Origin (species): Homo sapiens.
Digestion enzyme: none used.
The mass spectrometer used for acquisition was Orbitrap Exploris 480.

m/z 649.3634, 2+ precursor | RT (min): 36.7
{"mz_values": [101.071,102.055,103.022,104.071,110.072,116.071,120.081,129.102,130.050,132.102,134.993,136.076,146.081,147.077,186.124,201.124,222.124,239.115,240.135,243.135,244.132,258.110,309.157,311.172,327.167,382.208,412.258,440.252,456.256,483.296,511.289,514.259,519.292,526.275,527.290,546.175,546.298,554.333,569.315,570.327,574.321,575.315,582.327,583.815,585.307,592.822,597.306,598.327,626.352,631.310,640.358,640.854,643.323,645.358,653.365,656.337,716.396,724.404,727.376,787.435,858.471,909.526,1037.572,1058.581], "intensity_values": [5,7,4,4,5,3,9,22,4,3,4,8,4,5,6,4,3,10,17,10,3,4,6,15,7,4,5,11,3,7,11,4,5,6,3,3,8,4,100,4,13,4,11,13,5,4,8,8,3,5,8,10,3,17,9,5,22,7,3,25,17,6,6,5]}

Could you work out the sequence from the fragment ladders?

A neutral mass of 1296.712 Da follows from the precursor at m/z 649.3634 with charge 2+.

The y series goes from the C-terminus, and its starting value is water plus a proton (19.018):
y1 132.102: +113.084 = L/I
y(n) 574.321: +442.219 = a stretch that the mass alone does not identify
y(n) 645.358: +71.037 = A
y(n) 716.396: +71.038 = A
y(n) 787.435: +71.039 = A
y(n) 858.471: +71.036 = A
y(n) 1058.581: +200.110 = possibly L/I + S, or T + V (order not shown)
Last y -> MH+ (whole peptide): 239.14 = a stretch that the mass alone does not identify

Here is the b series, read from the N-terminus and starting from a proton (1.007):
b(n) 240.135: +239.128 = a stretch that the mass alone does not identify
b(n) 327.167: +87.032 = S
b(n) 440.252: +113.085 = L/I
b(n) 511.289: +71.037 = A
b(n) 582.327: +71.038 = A
b(n) 653.365: +71.038 = A
b(n) 724.404: +71.039 = A
b(n) 909.526: +185.122 = possibly G + K (order not shown)
b(n) 1037.572: +128.046 = Q
Beyond the last b ion, up to the whole peptide (MH+, less water): 242.14 = possibly E + L/I, or K + N (order not shown)

b 1037.572 plus y 132.102 differs from the neutral mass plus two protons by 129.05 = E

Sequence with mass gaps: [239.128 Da]SLAAAA[185.122 Da]QEL. Any L could be I.

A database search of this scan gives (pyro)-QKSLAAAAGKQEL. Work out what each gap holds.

The gap of 239.128 is (pyro)-QK, calculated 239.127.
The gap of 185.122 is GK, calculated 185.116.
Peptide mass: 1296.704 Da (calculated).

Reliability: 99%
Identified fragments:
mz,ion
132.10,y1 +L
574.32,y5
645.36,y6 +A
716.40,y7 +A
787.44,y8 +A
858.47,y9 +A
1058.58,y11 +SL
240.14,b2 +(pyro)-QK
327.17,b3 +S
440.25,b4 +L
511.29,b5 +A
582.33,b6 +A
653.37,b7 +A
724.40,b8 +A
909.53,b10 +GK
1037.57,b11 +Q
519.29,b11^2+
583.82,b12^2+ +E
243.14,y2-H2O
222.12,b2-H2O
309.16,b3-H2O
382.21,b9-H2O^2+
412.26,a4
483.30,a5
554.33,a6
640.36,p-H2O^2+
640.85,p-NH3^2+
186.12,internal-GK
201.12,internal-SL
258.11,internal-QE
101.07,Imm-Q
102.06,Imm-E